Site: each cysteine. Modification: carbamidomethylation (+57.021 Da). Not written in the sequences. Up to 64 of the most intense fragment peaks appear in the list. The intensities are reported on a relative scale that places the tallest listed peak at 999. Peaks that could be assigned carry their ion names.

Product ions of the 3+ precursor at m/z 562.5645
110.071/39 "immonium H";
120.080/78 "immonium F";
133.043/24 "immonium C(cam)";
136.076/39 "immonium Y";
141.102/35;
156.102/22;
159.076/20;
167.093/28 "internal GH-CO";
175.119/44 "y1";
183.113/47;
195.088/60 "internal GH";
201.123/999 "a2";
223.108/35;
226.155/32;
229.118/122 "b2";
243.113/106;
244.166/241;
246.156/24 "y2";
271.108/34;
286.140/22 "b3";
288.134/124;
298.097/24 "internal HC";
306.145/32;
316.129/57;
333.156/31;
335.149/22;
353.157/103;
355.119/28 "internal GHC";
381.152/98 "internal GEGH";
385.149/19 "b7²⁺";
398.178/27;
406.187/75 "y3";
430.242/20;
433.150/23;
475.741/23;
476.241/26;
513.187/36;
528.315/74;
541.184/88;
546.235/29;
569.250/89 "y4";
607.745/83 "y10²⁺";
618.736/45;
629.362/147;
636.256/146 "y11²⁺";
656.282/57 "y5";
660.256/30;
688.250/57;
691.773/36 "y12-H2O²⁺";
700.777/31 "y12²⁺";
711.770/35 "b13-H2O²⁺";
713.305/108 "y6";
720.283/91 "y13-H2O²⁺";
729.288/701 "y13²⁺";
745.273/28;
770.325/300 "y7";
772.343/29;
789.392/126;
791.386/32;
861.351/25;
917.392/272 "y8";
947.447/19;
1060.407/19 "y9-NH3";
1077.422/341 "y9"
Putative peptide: DLGEGHCFGGSYCAR, 99%
PTMs: only the fixed ones
Chemical formula: C69H100N22O24S2
Calculated mass: 1684.6722 Da
Precursor mass error: -0.3 ppm
Matched intensity: 69%
Cleavages seen: 13 of 14
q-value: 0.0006
From protein: BPTI/Kunitz inhibitor domain-containing protein (A0A0K2V3B3)
Protein positions: 475-489
Observed mass: 1684.672 Da

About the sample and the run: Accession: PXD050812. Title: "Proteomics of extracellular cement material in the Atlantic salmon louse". Species: Lepeophtheirus salmonis. The study characterises major vault protein paralogues in the salmon louse and their expression across tissues. A single gel band at about 100 kDa from cement of adult female lice was analysed by proteomics to identify the protein. The sample: material: cement (egg string material); time: adult female; extract: SDS-PAGE gel band at 100 kDa. The proteins underwent trypsin digestion. MS2 spectra: HCD, acquired on Orbitrap Eclipse.